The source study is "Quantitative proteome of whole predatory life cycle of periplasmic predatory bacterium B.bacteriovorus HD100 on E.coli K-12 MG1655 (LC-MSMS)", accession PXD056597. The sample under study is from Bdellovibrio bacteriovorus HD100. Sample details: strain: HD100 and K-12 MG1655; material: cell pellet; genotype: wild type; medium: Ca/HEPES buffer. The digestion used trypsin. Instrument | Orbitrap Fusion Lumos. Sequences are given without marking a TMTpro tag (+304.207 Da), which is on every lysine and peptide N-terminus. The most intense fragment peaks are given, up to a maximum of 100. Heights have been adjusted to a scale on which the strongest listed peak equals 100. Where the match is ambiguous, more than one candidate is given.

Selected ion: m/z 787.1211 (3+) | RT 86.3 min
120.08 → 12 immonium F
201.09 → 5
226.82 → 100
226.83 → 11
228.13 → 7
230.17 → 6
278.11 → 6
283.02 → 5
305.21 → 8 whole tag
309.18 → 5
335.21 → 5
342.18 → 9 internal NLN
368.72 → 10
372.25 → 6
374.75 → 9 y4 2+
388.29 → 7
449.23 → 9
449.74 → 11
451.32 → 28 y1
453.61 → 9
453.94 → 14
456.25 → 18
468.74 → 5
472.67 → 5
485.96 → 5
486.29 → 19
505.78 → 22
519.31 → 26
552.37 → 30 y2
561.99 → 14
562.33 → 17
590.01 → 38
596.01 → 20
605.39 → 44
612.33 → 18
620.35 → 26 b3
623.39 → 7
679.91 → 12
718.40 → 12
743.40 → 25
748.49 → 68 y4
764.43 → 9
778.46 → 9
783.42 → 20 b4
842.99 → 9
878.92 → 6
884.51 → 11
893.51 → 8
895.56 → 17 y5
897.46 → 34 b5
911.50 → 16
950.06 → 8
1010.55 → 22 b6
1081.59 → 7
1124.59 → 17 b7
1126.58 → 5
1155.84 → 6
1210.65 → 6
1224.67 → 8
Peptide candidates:
#1 TDVYNLNVQLFPVTK | 99%
Mods: only the fixed ones; Calculated mass: 2358.3444 Da; Precursor error: -1.3 ppm; Intensity explained: 32%; Backbone bonds with an ion: 9 of 14; From protein: DUF4423 domain-containing protein (Bd3758, Q6MH07); Taxon: Bdellovibrio bacteriovorus; Order not fixed by the main ion series: T1-V3, V8-L10, P12-V13